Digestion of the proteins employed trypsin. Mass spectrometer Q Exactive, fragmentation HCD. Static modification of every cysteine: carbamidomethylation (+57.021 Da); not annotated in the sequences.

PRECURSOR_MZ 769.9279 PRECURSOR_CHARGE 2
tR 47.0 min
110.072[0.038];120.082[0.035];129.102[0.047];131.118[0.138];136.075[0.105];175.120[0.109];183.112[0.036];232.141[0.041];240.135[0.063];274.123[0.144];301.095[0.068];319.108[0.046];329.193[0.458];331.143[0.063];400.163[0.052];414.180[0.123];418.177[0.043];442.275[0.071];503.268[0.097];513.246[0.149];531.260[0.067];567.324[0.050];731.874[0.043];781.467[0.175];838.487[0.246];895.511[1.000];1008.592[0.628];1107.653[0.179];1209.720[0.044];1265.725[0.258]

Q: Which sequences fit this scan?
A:
#1 LCGTVLGGPK(gg)LPGR (confidence 0.99)

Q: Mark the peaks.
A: 175.120 -> y1, 232.141 -> y2, 274.123 -> b2, 301.095 -> CGT-18 internal, 319.108 -> CGT internal, 329.193 -> y3, 331.143 -> b3, 414.180 -> b4-18, 418.177 -> CGTV internal, 442.275 -> y4, 503.268 -> a5, 513.246 -> b5-18, 531.260 -> b5, 781.467 -> y6, 838.487 -> y7, 895.511 -> y8, 1008.592 -> y9, 1107.653 -> y10, 1265.725 -> y12

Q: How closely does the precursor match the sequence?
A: The mass error is +0.9 ppm, as the calculated m/z is 769.9272.

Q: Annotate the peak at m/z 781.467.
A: The ion y6 accounts for m/z 781.467: the last 6 residues (PKLPGR), charge 1+.